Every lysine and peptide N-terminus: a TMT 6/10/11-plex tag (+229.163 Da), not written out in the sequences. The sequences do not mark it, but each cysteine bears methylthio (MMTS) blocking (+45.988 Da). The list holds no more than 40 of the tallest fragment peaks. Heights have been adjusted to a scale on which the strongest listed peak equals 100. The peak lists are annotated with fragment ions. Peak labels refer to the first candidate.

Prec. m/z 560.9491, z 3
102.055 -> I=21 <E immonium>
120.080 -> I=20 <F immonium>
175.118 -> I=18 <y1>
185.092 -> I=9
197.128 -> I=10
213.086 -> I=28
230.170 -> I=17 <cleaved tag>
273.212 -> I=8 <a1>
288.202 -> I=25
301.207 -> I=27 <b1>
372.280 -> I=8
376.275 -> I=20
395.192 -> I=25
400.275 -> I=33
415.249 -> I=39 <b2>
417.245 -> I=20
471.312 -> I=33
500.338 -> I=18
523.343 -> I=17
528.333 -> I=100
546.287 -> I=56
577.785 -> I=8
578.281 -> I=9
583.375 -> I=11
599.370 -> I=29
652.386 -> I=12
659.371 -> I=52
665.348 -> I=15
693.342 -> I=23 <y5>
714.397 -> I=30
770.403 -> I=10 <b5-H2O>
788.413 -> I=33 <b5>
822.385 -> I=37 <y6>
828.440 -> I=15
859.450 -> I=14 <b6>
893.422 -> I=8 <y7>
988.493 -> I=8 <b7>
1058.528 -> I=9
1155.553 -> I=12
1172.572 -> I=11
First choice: ANPEFAEAFYHR (0.98)
Modifications: only the fixed ones
Molecular formula: C75[13C]4H110N19[15N]O21
Calculated mass: 1679.8259 Da
Bond coverage: 6 of 11
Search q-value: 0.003
From protein: Tetratricopeptide repeat domain 6 (Ttc6, G3UYY4)
Protein positions: 1370-1381
Protein's organism: Mus musculus
Observed mass: 1679.825 Da

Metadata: Material from Mus musculus was analysed. Sample details: strain: C57BL/6J; material: quadriceps muscle; extract: TiO2 phosphopeptide enrichment (acetyl-lysine flow-through); sex: female; mixed groups: young, aged, aged + Corylin, pooled reference. Protease used: trypsin. For these measurements the instrument was Orbitrap Fusion Lumos.